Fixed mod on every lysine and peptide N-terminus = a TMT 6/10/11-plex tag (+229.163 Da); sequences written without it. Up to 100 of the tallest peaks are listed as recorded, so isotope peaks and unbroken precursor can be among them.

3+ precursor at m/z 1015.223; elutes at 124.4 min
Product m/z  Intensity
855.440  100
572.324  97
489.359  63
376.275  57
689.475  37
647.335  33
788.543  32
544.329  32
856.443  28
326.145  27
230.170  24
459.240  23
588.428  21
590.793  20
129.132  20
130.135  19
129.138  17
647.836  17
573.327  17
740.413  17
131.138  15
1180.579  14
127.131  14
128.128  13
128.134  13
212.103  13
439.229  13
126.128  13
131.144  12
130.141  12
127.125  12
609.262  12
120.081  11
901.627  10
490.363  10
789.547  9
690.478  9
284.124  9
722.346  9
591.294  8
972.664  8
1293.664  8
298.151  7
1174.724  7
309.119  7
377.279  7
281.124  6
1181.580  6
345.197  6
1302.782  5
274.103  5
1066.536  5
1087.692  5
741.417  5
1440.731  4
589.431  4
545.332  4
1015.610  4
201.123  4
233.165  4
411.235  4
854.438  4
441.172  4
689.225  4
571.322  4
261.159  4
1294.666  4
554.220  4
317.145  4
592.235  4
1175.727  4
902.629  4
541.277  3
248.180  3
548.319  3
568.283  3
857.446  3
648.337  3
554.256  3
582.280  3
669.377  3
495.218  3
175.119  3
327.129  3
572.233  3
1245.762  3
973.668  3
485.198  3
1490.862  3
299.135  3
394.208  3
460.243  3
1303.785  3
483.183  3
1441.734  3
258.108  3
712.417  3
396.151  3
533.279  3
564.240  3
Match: DGGIPADPNNIFLSTGASDAIVTVLK (very high, 99%)
Formula: C130[13C]8H225N31[15N]2O43; Monoisotopic mass: 3042.6643 Da; Share of listed intensity explained: 84%; Bond coverage: 22 of 25; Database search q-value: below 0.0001; Source protein: Alanine aminotransferase 1 (PPP1R16A, F6ZQJ8); Protein positions: 144-169; Neutral mass: 3042.647 Da; Order not fixed by the main ion series: P8-N9, S14-T15
Explained peaks:
* 376.28 = y1
* 489.36 = y2
* 588.43 = y3
* 689.48 = y4
* 788.54 = y5
* 901.63 = y6
* 972.66 = y7
* 1087.69 = y8
* 1174.72 = y9
* 1245.76 = y10
* 1302.78 = y11
* 1490.86 = y13
* 345.20 = b1
* 459.24 = b3
* 572.32 = b4
* 669.38 = b5
* 740.41 = b6
* 855.44 = b7
* 1066.54 = b9
* 1180.58 = b10
* 1293.66 = b11
* 1440.73 = b12
* 544.33 = a4
* 712.42 = a6
* 201.12 = internal LS
* 212.10 = internal PN
* 233.17 = internal IF-CO
* 261.16 = internal IF
* 274.10 = internal ASD
* 284.12 = internal PAD
* 317.15 = internal STGA
* 326.15 = internal PNN
* 327.13 = internal DPN
* 439.23 = internal PNNI
* 441.17 = internal DPNN
* 495.22 = internal PADPN
* 609.26 = internal PADPNN
* 120.08 = immonium F
* 230.17 = intact tag
* 126.13 = tag reporter
* 127.13 = tag reporter
* 127.13 = tag reporter
* 128.13 = tag reporter
* 128.13 = tag reporter
* 129.13 = tag reporter
* 129.14 = tag reporter
* 130.14 = tag reporter
* 130.14 = tag reporter
* 131.14 = tag reporter
* 131.14 = tag reporter
* 377.28 = y1 isotope
* 460.24 = b3 isotope
* 490.36 = y2 isotope
* 545.33 = a4 isotope
* 573.33 = b4 isotope
* 589.43 = y3 isotope
* 690.48 = y4 isotope
* 741.42 = b6 isotope
* 789.55 = y5 isotope
* 856.44 = b7 isotope
* 857.45 = b7 2nd isotope
* 902.63 = y6 isotope
* 973.67 = y7 isotope
* 1175.73 = y9 isotope
* 1181.58 = b10 isotope
* 1294.67 = b11 isotope
* 1303.79 = y11 isotope
* 1441.73 = b12 isotope

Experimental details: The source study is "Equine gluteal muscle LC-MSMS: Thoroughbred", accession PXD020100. The sample material stems from Equus caballus. Conditions of this sample: strain: Thoroughbred; material: gluteus medius muscle; mixed groups: 5 RER-susceptible and 5 control horses in one TMT11 multiplex. The digestion used trypsin. The mass spectrometer used for acquisition was Q Exactive HF.